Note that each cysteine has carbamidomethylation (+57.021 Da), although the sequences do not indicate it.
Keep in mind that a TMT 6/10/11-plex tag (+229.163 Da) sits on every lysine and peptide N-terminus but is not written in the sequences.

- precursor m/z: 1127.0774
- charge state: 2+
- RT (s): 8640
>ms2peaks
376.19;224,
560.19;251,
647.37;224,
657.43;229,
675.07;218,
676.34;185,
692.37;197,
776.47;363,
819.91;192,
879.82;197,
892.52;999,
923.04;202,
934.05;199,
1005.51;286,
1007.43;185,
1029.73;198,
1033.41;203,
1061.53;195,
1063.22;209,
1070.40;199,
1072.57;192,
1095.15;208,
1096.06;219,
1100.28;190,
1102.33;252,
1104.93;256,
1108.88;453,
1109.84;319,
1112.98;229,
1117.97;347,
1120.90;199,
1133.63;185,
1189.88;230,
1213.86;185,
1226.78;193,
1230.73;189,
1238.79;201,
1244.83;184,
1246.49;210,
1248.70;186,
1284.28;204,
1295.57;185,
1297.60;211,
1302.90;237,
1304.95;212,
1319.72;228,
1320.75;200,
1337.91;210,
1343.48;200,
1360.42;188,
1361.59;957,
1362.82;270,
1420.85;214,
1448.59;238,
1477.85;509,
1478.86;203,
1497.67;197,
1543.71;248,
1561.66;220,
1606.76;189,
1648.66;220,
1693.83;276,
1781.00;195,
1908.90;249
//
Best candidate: DSQSEGTAQLDSIGFSIIR
Match confidence: confident, 99%
Mods: only the fixed ones
Elemental formula: C93[13C]4H158N25[15N]O35
Calculated mass: 2252.1487 Da
Precursor mass error: -3.8 ppm
Bond coverage: 12 of 18
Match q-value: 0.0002
Organism: Homo sapiens
Precursor neutral mass: 2252.140 Da
Ion assignments: 560.19 (b3+), 647.37 (b4+), 692.37 (y6+), 776.47 (b5+), 892.52 (y8+), 1005.51 (b8+), 1007.43 (y9+), 1117.97 (parent-H2O++), 1133.63 (b9+), 1230.73 (y11-H2O+), 1246.49 (b10+), 1248.70 (y11+), 1319.72 (y12+), 1320.75 (y12+ isotope), 1343.48 (b11-H2O+), 1361.59 (b11+), 1420.85 (y13+), 1448.59 (b12+), 1477.85 (y14+), 1478.86 (y14+ isotope), 1543.71 (b13-H2O+), 1561.66 (b13+), 1606.76 (y15+), 1693.83 (y16+), 1908.90 (y18+)

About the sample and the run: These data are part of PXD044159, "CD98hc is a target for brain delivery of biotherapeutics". The biological material was derived from Homo sapiens. Proteins were cut into peptides with trypsin. Precursors were fragmented using CID; instrument: Orbitrap Fusion. Fragment masses are of low resolution, good to about 0.5 m/z.